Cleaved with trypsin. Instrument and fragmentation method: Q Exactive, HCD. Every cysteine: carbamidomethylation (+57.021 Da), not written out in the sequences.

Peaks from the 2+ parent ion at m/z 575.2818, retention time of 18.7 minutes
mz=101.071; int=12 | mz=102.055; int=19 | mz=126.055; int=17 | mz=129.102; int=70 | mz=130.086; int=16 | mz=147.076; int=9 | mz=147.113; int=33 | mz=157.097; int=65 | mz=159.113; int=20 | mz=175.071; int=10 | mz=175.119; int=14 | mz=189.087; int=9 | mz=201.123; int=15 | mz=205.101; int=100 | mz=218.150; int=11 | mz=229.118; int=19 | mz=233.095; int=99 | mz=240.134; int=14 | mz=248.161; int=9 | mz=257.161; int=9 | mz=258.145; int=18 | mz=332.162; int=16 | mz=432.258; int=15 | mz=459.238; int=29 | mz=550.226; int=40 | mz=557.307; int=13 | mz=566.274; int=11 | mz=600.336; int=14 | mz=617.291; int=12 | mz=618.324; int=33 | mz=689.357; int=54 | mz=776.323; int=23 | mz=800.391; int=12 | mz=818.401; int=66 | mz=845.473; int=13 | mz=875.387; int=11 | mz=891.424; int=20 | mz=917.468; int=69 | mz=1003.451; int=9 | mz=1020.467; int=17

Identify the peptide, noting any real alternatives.
TMVEAADREK (confidence 0.99)

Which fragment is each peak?
y1 at 147.113 | y3 at 432.258 | y5 at 618.324 | y6 at 689.357 | y7 at 818.401 | y8 at 917.468 | y8^2+ at 459.238 | b2 at 233.095 | b3 at 332.162 | b9 at 1003.451 | y1-18 at 129.102 | y1-17 at 130.086 | y2-18 at 258.145 | y7-18 at 800.391 | a2 at 205.101 | parent-18^2+ at 566.274 | internal-VE-28 at 201.123 | internal-VE at 229.118 | immonium E at 102.055

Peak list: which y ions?
y1, y3, y5, y6, y7 and y8.

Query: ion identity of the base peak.
At m/z 205.101 the ion is a2, which denotes the first 2 residues (TM), charge 1+, minus CO.

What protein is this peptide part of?
CAP-Gly domain-containing linker protein 1 (CLIP1, P30622, Homo sapiens), residues 415 to 424; it is shared, with other genes numbering 1.

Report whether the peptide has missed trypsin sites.
Missed cleavage count: 1; located after R8.